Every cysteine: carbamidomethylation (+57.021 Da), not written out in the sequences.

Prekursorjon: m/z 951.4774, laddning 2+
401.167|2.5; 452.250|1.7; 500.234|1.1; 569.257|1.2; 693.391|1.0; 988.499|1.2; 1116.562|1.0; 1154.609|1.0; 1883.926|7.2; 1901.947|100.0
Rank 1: KQCQQLQTAIAEAEQR (60%)
Precursor neutral mass: 1900.940 Da
Fragment ions:
m/z 1901.95: p
m/z 988.50: y9
m/z 1116.56: y10

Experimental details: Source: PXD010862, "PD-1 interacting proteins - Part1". In terms of species, the sample is from Mus musculus. Sample details: material: CD4+ effector T cells; extract: Strep-Tactin affinity purification of PD-1 complexes. Cleaved with trypsin. Spectrometer: Orbitrap Fusion Lumos. The software merged each recognised isotope cluster into one peak at charge 1.